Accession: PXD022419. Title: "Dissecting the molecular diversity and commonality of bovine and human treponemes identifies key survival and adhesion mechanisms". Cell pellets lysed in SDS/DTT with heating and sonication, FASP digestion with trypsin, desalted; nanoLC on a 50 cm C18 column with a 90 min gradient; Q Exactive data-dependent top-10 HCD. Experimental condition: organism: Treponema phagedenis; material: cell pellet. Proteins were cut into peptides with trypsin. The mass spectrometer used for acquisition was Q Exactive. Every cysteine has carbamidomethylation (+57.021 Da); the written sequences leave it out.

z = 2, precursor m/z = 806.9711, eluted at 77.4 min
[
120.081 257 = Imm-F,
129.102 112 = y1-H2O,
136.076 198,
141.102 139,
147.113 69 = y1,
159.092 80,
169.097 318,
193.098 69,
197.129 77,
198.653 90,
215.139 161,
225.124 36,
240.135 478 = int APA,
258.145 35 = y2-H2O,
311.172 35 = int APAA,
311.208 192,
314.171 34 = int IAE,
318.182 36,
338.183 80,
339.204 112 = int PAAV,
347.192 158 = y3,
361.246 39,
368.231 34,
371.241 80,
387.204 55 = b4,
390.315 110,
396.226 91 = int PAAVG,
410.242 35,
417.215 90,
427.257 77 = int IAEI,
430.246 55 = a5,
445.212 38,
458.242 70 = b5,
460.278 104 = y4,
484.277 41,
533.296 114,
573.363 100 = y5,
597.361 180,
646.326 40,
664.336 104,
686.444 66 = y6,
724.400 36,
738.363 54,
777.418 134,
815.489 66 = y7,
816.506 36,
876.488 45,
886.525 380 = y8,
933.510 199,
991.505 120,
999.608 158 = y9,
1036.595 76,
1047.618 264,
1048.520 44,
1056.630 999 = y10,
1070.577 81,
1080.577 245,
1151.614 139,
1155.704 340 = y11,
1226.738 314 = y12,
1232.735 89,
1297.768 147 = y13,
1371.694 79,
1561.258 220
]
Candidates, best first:
* FAPAAVGIAEILIAEK (confidence 0.99)
Mods: none
Molecular formula: C76H125N17O21
Calculated mass: 1611.9236 Da
Cleavages seen: 12 of 15
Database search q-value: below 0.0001
Probable second peptide in the scan: EIGYAFGVLMGDTLK [z=2] - y3 361.246, y5 533.296, y6 664.336, y7 777.418, y8 876.488, y9 933.510, y10 1080.577, y11 1151.614, y13 1371.694